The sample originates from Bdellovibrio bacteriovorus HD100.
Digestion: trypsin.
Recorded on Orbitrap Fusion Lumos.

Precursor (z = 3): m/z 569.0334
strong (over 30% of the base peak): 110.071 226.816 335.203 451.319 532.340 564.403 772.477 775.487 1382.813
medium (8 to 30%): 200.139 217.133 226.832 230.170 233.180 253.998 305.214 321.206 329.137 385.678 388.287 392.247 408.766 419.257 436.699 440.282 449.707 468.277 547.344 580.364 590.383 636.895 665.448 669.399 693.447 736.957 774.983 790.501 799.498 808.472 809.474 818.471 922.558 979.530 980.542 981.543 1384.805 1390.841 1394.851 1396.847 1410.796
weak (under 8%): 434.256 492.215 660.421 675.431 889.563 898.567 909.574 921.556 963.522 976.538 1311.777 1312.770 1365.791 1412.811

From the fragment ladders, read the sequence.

Precursor: m/z 569.0334; charge: 3+; neutral mass: 1704.078 Da.

y ladder (C-terminus first), start = water + proton (19.018):
y1 451.319: +432.301 = K(+304.21)
y2 564.403: +113.084 = L/I
y3 693.447: +129.044 = E
y4 790.501: +97.054 = P
y5 889.563: +99.062 = V
From the end of the y ladder to the whole peptide (MH+): 815.52 = an unread stretch

b series read N-terminus first; origin at a proton (1.007):
b1 434.256: +433.249 = E with the terminal +304.21
b2 547.344: +113.088 = L/I
b3 660.421: +113.077 = L/I

Joining the ladders at b 660.421 and y 889.563: 156.11 = R

Record: peptide [TMTpro]-EIIRVPEIK[TMTpro], matched; mass 1704.079 Da, calculated. Telling L from I takes more than these masses.

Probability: 0.99
Explained peaks: whole tag (305.214); b4²⁺ (408.766); b1 (434.256); y1 (451.319); b2 (547.344); y2 (564.403); b3 (660.421); y3-H2O (675.431); y3 (693.447); y4-H2O (772.477); y4 (790.501); b4-NH3 (799.498); y5 (889.563); b5-NH3 (898.567)